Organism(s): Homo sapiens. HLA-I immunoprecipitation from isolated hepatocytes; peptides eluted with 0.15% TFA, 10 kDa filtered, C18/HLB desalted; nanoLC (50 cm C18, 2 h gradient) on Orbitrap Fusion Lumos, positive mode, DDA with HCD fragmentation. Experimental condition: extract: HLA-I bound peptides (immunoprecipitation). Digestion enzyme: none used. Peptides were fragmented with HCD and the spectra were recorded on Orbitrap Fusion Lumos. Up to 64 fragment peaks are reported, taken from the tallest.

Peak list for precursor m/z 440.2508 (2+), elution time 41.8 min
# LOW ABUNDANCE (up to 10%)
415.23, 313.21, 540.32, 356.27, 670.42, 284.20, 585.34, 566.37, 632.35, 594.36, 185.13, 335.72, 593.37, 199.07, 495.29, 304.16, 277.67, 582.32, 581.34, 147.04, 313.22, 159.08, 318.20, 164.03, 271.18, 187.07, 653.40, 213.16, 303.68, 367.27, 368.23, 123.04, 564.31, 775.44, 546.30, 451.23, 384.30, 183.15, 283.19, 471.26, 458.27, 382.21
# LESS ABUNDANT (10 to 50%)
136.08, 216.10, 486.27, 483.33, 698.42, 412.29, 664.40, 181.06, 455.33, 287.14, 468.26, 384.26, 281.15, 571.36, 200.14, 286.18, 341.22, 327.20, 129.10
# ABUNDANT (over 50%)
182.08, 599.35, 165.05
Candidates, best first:
- SQAKALVY	99%
Formula: C40H66N10O12
Precursor error: +1.0 ppm
Explained intensity: 63%
Species: Homo sapiens
Stretches of unproven order: S1-Q2
Fragment matches: {"immonium Y": 136.08, "y1": 182.08, "internal-AL": 185.13, "b2-NH3": 199.07, "internal-AK": 200.14, "internal-LV": 213.16, "b2": 216.10, "internal-AKA": 271.18, "y2": 281.15, "internal-ALV": 284.20, "b3": 287.14, "internal-KAL": 313.22, "internal-AKAL": 384.26, "internal-KALV": 412.29, "b4": 415.23, "a5": 458.27, "b5-H2O": 468.26, "b5": 486.27, "a6": 571.36, "b6-H2O": 581.34, "b6-NH3": 582.32, "y5": 593.37, "b6": 599.35, "y6": 664.40, "a7": 670.42, "b7": 698.42, "y7-NH3": 775.44}